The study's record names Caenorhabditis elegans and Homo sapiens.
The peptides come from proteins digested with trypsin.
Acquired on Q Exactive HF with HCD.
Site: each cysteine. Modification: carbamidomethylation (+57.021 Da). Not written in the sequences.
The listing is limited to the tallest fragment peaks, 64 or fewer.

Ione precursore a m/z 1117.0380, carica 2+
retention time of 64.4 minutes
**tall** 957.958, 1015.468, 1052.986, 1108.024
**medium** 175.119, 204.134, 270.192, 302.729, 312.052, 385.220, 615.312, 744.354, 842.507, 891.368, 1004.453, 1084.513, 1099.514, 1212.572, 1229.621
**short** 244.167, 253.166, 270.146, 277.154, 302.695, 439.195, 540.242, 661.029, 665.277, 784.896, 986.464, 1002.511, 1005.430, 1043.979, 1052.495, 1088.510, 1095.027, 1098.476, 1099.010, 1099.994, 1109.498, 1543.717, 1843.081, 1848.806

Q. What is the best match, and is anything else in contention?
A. LRDETETRIDLPESGSDDGK
ID confidence: 99%

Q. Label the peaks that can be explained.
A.
204.134 → y2
253.166 → b2-NH3
270.192 → b2
385.220 → b3
615.312 → b5
665.277 → y7
744.354 → b6
784.896 → b13²⁺
891.368 → y9
957.958 → b17²⁺
1004.453 → y10
1015.468 → b18²⁺
1043.979 → b19²⁺
1108.024 → precursor-H2O²⁺
1212.572 → b10-NH3
1229.621 → b10